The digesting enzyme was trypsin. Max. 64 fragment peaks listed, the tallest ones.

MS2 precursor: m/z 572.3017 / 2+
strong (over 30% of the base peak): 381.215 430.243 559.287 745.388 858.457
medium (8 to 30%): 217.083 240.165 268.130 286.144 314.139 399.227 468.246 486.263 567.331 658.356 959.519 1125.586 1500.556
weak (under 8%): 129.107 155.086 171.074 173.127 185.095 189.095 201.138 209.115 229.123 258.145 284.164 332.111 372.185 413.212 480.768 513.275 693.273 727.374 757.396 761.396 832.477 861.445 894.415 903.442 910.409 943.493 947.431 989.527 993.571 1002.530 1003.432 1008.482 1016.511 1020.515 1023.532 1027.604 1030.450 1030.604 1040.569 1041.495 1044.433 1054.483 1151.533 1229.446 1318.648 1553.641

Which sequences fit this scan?
#1 [Acetyl]-AATLSVEPTGR | very high, 99%

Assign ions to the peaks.
* 185.095 = b2
* 258.145 = a3
* 268.130 = b3-H2O
* 286.144 = b3
* 381.215 = b4-H2O
* 399.227 = b4
* 413.212 = y4-NH3
* 430.243 = y4
* 468.246 = b5-H2O
* 486.263 = b5
* 559.287 = y5
* 658.356 = y6
* 727.374 = y7-H2O
* 745.388 = y7
* 959.519 = y9